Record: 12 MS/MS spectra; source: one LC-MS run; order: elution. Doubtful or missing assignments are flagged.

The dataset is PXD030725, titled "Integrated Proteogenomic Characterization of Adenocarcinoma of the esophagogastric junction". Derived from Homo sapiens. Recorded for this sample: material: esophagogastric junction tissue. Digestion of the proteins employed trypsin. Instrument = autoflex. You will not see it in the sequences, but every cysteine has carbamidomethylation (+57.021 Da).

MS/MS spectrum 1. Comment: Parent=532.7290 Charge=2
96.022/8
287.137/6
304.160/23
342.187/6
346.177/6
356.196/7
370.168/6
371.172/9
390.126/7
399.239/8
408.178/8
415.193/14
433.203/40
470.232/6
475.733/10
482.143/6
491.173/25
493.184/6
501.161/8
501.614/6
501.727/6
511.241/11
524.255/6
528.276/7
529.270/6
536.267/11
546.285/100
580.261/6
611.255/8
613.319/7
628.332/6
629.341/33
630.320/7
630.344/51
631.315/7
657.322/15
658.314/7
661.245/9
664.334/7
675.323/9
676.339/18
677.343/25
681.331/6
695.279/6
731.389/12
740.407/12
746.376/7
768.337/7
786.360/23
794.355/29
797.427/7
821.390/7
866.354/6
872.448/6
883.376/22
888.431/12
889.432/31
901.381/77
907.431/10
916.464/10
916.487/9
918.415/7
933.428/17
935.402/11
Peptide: YDE[Dehydrated]ELEER
Confidence: uncertain
Next best: YDEE[Dehydrated]LEER - outside chance; YD[Dehydrated]EELEER - outside chance
The site of the modification is ambiguous.
Protein match: Transgelin (TAGLN, Q01995)
Position in protein: 22-29
Peaks accounted for, assuming the first:
mz,ion
304.160,y2
433.203,y3
546.285,y4
675.323,y5
786.360,y6
901.381,y7
390.126,b3
287.137,y2-NH3
415.193,y3-H2O
528.276,y4-H2O
657.322,y5-H2O
768.337,y6-H2O
883.376,y7-H2O
501.161,b4-H2O

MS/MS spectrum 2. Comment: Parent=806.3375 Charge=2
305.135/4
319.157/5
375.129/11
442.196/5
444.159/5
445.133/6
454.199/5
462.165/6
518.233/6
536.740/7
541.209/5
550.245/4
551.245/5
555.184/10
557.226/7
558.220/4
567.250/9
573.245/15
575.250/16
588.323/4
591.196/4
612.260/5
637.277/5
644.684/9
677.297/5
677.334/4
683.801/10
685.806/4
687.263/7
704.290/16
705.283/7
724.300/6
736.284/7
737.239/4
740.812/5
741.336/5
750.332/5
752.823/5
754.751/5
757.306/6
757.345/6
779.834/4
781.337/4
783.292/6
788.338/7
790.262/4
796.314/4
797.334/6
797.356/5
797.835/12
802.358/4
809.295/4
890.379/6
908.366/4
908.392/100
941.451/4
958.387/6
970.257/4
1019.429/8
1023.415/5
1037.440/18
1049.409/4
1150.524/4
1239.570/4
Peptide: MNESLEPSSSSGSN[Deamidated]GK
Confidence: probable
Intensity explained: 55%
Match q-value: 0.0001
Protein match: Ras-related protein Rab-3D (RAB3D, O95716)
Position in protein: 187-202
Peaks accounted for:
mz,ion
319.157,y3
550.245,y6
637.277,y7
724.300,y8
908.392,y10
1037.440,y11
1150.524,y12
683.801,y14^2+
740.812,y15^2+
375.129,b3
462.165,b4
575.250,b5
704.290,b6
890.379,y10-H2O
1019.429,y11-H2O
567.250,y12-NH3^2+
444.159,b4-H2O
445.133,b4-NH3
558.220,b5-NH3
687.263,b6-NH3
958.387,b9-NH3
797.334,prec-H2O^2+
797.835,prec-NH3^2+

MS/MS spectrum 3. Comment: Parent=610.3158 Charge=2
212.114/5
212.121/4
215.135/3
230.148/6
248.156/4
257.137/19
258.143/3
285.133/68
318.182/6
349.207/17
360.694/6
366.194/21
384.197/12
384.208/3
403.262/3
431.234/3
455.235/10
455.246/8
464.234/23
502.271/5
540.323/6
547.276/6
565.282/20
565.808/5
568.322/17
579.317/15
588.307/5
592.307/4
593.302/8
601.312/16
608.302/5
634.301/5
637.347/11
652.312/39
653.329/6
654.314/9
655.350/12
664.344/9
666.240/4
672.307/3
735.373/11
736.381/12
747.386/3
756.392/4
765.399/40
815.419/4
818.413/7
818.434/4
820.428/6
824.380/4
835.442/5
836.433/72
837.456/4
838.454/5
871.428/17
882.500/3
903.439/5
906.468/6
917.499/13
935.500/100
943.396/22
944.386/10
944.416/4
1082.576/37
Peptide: HFVALSTN[Deamidated]TTK
Confidence: secure
Intensity explained: 71%
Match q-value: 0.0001
Protein match: Glucose-6-phosphate isomerase (GPI, P06744)
Position in protein: 242-252
Peaks accounted for:
mz,ion
248.156,y2
349.207,y3
464.234,y4
565.282,y5
652.312,y6
765.399,y7
836.433,y8
935.500,y9
1082.576,y10
285.133,b2
455.235,b4
568.322,b5
655.350,b6
756.392,b7
871.428,b8
230.148,y2-H2O
547.276,y5-H2O
634.301,y6-H2O
747.386,y7-H2O
917.499,y9-H2O
366.194,b3-H2O
637.347,b6-H2O
257.137,a2
540.323,a5
601.312,prec-H2O^2+
318.182,int FVA

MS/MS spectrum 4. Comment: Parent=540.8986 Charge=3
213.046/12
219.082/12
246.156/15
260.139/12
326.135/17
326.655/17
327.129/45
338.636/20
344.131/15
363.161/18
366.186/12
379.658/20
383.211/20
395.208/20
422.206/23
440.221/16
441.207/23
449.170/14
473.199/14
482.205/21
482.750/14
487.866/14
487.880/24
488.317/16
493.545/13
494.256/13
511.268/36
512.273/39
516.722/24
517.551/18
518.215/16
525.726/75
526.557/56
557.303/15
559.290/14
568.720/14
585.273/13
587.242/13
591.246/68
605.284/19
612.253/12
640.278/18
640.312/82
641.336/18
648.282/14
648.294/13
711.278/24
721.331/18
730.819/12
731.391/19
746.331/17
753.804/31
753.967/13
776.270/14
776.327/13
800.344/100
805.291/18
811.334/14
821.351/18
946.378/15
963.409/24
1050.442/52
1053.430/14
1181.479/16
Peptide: AASD[Dehydrated]LMSYCEQHAR
Confidence: uncertain
Next best: AAS[Dehydrated]DLMSYCEQHAR - uncertain
The site of the modification is ambiguous.
Protein match: Guanine nucleotide-binding protein G(I)/G(S)/G(O) subunit gamma-7 (GNG7, O60262)
Position in protein: 31-44
Peaks accounted for, assuming the first:
mz,ion
246.156,y2
383.211,y3
511.268,y4
640.312,y5
800.344,y6
963.409,y7
482.205,y7^2+
1050.442,y8
525.726,y8^2+
1181.479,y9
591.246,y9^2+
493.545,y12^3+
327.129,b4
440.221,b5
821.351,b8
366.186,y3-NH3
494.256,y4-NH3
946.378,y7-NH3
473.199,y7-H2O^2+
516.722,y8-H2O^2+
730.819,y12-H2O^2+
422.206,b5-H2O
640.278,b7-H2O

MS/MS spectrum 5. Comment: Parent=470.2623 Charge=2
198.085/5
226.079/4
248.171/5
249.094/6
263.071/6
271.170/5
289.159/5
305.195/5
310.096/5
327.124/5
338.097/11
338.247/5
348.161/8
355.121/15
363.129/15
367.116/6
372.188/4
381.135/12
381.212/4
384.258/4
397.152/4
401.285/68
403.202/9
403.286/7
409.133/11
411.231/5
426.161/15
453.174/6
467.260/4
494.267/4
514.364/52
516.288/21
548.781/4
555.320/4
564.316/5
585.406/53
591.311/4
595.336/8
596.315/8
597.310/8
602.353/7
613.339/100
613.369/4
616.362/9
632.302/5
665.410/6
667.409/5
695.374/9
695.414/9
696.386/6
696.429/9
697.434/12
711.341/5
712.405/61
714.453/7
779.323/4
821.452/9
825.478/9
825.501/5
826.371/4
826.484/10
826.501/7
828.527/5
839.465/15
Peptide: [Glu->pyro-Glu]-ENEALLLR
Confidence: uncertain
Peaks accounted for:
mz,ion
401.285,y3
514.364,y4
585.406,y5
714.453,y6
226.079,b2
355.121,b3
426.161,b4
384.258,y3-NH3
696.429,y6-H2O
697.434,y6-NH3
338.097,b3-NH3
409.133,b4-NH3
198.085,a2
327.124,a3

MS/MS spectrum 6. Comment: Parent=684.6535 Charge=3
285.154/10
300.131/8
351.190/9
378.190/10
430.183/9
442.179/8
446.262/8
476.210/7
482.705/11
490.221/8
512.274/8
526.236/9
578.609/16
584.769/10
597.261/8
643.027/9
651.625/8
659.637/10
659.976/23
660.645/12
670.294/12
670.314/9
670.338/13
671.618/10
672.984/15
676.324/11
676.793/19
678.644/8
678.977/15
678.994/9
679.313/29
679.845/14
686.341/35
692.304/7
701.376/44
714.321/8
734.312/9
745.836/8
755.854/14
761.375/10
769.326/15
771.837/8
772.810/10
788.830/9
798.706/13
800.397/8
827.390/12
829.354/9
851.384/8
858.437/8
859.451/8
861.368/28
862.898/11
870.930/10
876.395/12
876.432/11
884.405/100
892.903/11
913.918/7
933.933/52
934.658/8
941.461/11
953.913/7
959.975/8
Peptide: GQVGGQVSVEVDSAPGTDLAK + a calcium ion in place of two protons (+37.947 Da) (site open)
Confidence: uncertain
Peaks accounted for:
mz,ion
446.262,y4
701.376,y7
351.190,y7^2+
859.451,y9
670.314,y13^2+
827.390,y16^2+
884.405,y18^2+
933.933,y19^2+
285.154,b3
941.461,b10
678.644,prec-H2O^3+
678.977,prec-NH3^3+
679.313,prec-NH3^3+ isotope

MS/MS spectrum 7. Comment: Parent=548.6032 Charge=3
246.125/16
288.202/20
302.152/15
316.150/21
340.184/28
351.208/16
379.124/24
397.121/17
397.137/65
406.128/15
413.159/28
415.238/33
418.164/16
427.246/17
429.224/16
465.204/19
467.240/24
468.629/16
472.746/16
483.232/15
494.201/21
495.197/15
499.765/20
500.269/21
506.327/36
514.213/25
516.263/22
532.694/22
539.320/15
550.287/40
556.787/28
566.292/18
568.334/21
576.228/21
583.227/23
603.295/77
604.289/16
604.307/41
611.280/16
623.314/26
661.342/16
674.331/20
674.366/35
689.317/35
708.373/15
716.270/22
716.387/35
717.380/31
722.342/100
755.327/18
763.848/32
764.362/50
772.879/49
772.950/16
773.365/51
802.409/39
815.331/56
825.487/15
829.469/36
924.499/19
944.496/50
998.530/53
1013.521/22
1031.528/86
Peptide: VEST[Dehydrated]DVSDLLHQYR
Confidence: uncertain
Next best: VES[Dehydrated]TDVSDLLHQYR - outside chance; VE[Dehydrated]STDVSDLLHQYR - outside chance
The site of the modification is ambiguous.
Protein match: Proteasome subunit beta type-8 (PSMB8, P28062)
Position in protein: 259-272
Peaks accounted for, assuming the first:
mz,ion
603.295,y4
302.152,y4^2+
716.387,y5
829.469,y6
415.238,y6^2+
944.496,y7
472.746,y7^2+
1031.528,y8
516.263,y8^2+
623.314,y10^2+
772.879,y13^2+
316.150,b3
514.213,b5
815.331,b8
1013.521,y8-H2O
556.787,y9-H2O^2+
764.362,y13-NH3^2+

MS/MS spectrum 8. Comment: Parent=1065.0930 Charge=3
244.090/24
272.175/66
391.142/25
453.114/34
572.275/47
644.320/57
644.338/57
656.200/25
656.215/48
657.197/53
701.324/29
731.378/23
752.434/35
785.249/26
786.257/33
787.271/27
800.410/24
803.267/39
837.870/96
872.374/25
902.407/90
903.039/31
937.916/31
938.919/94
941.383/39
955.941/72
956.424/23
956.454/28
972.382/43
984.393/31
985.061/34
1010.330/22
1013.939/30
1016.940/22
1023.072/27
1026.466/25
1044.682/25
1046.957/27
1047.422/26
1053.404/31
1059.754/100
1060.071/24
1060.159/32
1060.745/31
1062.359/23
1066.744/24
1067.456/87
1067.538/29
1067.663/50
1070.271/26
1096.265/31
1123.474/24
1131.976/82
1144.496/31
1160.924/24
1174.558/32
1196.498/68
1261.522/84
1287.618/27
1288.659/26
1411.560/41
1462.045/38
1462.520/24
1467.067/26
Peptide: ENENGEEEEEEAEFGEEDLFHQ[Deamidated]QGDPR
Confidence: uncertain
Next best: ENEN[Deamidated]GEEEEEEAEFGEEDLFHQQGDPR - outside chance; ENENGEEEEEEAEFGEEDLFHQQ[Deamidated]GDPR - outside chance
The site of the modification is ambiguous.
Peaks accounted for, assuming the first:
mz,ion
272.175,y2
572.275,y5
701.324,y6
1067.456,y18^2+
1131.976,y19^2+
1196.498,y20^2+
244.090,b2
1123.474,y19-NH3^2+
1467.067,y25-NH3^2+
656.215,b6-NH3
785.249,b7-NH3

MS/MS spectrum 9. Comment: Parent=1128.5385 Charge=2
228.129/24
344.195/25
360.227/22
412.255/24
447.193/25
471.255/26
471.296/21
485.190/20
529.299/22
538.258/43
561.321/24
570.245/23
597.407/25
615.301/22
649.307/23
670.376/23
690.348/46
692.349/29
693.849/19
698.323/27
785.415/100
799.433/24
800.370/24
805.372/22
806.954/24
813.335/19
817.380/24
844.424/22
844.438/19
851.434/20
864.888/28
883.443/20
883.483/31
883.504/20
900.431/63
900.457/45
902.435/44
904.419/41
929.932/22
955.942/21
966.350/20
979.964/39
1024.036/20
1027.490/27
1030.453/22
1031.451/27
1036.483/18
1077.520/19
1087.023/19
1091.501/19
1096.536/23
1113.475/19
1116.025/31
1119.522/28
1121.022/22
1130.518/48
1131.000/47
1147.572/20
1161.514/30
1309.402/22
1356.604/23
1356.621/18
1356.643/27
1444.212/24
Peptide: VVTVEWADPVEEPDPEVM[Oxidation]AK
Confidence: uncertain
Peaks accounted for:
mz,ion
690.348,y6
805.372,y7
902.435,y8
1031.451,y9
1356.643,y12
864.888,y15^2+
785.415,b7
900.457,b8
529.299,y5-CH4SO
1096.536,prec-CH4SO^2+
1119.522,prec-H2O^2+
447.193,int EVM[Oxidation]A

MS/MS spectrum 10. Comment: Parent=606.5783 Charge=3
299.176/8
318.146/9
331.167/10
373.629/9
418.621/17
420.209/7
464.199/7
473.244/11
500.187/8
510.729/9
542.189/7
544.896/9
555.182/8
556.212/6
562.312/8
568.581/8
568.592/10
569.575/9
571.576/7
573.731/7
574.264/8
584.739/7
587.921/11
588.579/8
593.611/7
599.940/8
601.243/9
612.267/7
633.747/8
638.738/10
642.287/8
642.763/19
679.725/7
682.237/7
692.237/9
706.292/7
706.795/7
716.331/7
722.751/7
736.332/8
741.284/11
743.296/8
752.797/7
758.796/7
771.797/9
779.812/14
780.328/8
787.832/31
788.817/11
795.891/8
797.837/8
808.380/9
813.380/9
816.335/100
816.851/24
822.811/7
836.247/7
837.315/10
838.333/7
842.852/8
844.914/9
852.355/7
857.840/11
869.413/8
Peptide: DAGYEFDICFTSVQK with a calcium ion in place of two protons (+37.947 Da); the site is not settled
Confidence: uncertain
Peaks accounted for:
mz,ion
562.312,y5
869.413,y7
706.292,y11^2+
787.832,y12^2+
816.335,y13^2+
836.247,b7
842.852,y14-H2O^2+
706.795,y11^2+ isotope

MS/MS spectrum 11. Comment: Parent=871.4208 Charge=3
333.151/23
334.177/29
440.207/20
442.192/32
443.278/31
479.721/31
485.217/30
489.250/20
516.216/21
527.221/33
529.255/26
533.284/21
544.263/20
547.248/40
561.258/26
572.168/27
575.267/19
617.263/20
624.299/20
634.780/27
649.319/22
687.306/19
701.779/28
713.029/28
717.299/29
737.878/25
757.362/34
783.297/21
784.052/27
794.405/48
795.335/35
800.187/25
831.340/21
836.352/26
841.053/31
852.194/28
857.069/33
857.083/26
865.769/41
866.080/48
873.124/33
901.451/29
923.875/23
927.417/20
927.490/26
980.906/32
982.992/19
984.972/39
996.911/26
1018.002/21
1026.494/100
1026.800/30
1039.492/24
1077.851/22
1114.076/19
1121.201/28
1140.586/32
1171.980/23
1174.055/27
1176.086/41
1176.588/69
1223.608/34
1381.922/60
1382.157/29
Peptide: FNAN[Deamidated]ISYSGVLHAVTQDGLFSENK
Confidence: favoured
Next best: FN[Deamidated]ANISYSGVLHAVTQDGLFSENK - outside chance
The site of the modification is ambiguous.
Peaks accounted for, assuming the first:
mz,ion
624.299,y5
794.405,y7
901.451,y17^2+
982.992,y18^2+
1026.494,y19^2+
1176.086,y22^2+
333.151,b3
561.258,b5
737.878,b14^2+
1018.002,y19-NH3^2+
1176.588,y22^2+ isotope

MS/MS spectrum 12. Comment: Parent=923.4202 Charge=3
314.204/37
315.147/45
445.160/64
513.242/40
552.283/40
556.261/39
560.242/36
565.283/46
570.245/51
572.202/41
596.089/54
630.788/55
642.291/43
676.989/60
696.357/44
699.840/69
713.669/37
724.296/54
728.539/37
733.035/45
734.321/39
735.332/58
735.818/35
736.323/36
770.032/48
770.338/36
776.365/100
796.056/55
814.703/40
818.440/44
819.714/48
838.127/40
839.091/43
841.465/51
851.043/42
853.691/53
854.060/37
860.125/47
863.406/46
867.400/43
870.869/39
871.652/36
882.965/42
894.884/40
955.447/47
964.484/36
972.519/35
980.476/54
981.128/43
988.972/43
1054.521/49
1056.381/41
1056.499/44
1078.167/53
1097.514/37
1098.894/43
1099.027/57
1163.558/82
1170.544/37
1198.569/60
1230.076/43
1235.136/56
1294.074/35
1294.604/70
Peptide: VSYPLCFIFSSPVGCKPEQQMMY
Confidence: uncertain
Peaks accounted for:
mz,ion
734.321,y12^2+
894.884,y15^2+
867.400,b7
980.476,b8
1099.027,b19^2+
1294.074,b22^2+